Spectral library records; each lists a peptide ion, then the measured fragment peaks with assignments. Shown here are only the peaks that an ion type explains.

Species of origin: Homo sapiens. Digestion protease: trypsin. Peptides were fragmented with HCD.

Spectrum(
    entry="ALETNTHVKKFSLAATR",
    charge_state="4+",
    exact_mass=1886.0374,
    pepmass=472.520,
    peakList={110.073: (11, "imm. H"), 120.082: (11, "imm. F"), 157.136: (100, "a2"), 158.094: (4, "y1-NH3"), 173.131: (6, "int(SL-CO)"), 175.121: (17, "y1"), 185.131: (23, "b2"), 201.126: (5, "int(SL)"), 209.143: (5, "int(HV-CO)"), 215.142: (10, "int(LE-CO)"), 216.101: (6, "int(TN)"), 237.138: (10, "int(HV)"), 239.118: (5, "int(TH)"), 243.137: (6, "int(LE)"), 257.200: (4, "int(KK)"), 259.144: (5, "y2-NH3"), 276.173: (6, "y2"), 330.182: (3, "y3-NH3"), 338.187: (5, "int(THV)"), 347.208: (17, "y3"), 365.234: (5, "int(HVK)"), 418.246: (52, "y4"), 447.272: (5, "y8(2+)"), 511.320: (7, "y9(2+)"), 531.333: (33, "y5"), 560.858: (5, "y10(2+)"), 568.319: (4, "y15(3+)"), 600.350: (6, "y6-H2O"), 618.366: (59, "y6"), 629.382: (8, "y11(2+)"), 679.908: (7, "y12(2+)"), 736.929: (5, "y13(2+)"), 737.429: (6, "y13(2+)+i"), 765.436: (45, "y7"), 787.456: (5, "y14(2+)"), 893.530: (14, "y8"), 1021.632: (11, "y9")}
)
Est. probability: 0.99

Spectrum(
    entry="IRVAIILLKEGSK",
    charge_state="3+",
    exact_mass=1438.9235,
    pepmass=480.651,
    peakList={129.103: (37, "y1-H2O"), 130.087: (9, "y1-NH3"), 147.114: (14, "y1"), 199.182: (9, "int(II-CO)"), 227.177: (3, "int(II)"), 253.168: (4, "b2-NH3"), 270.195: (2, "b2"), 274.659: (3, "y5(2+)"), 291.167: (15, "y3"), 331.200: (8, "y6(2+)"), 387.741: (11, "y7(2+)"), 402.201: (13, "y4-H2O"), 420.212: (25, "y4"), 440.300: (32, "b4"), 444.284: (7, "y8(2+)"), 474.982: (3, "precursor-NH3(3+)"), 525.390: (17, "a5"), 530.299: (4, "y5-H2O"), 536.348: (3, "y10(2+)"), 548.308: (48, "y5"), 553.385: (100, "b5"), 575.392: (3, "b10(2+)"), 638.476: (12, "a6"), 643.379: (12, "y6-H2O"), 661.393: (61, "y6"), 666.470: (85, "b6"), 751.560: (4, "a7"), 774.479: (53, "y7"), 779.554: (37, "b7"), 887.560: (8, "y8"), 892.634: (16, "b8")}
)
Est. probability: 0.99

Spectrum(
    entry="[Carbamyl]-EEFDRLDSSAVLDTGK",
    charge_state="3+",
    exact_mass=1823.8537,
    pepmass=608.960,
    peakList={120.081: (83, "imm. F"), 129.102: (60, "y1-H2O"), 130.086: (24, "y1-NH3"), 143.118: (19, "int(AV-CO)"), 145.061: (57, "a1"), 147.113: (48, "y1"), 171.112: (15, "int(AV)"), 173.055: (89, "b1"), 186.124: (13, "y2-H2O"), 201.123: (54, "int(LD-CO)"), 204.134: (35, "y2"), 217.082: (13, "int(DT)"), 229.118: (34, "int(LD)"), 258.144: (15, "y5-H2O(2+)"), 263.102: (13, "int(FD)"), 305.181: (79, "y3"), 420.208: (52, "y4"), 500.242: (18, "int(DRLD)"), 533.292: (100, "y5"), 632.360: (75, "y6"), 688.853: (22, "y13(2+)"), 703.400: (37, "y7"), 762.390: (44, "y14(2+)"), 790.436: (17, "y8"), 817.901: (20, "y15-H2O(2+)"), 826.907: (65, "y15(2+)"), 877.460: (19, "y9"), 948.403: (19, "b7"), 992.487: (13, "y10"), 1193.507: (15, "b10")}
)
Est. probability: 0.90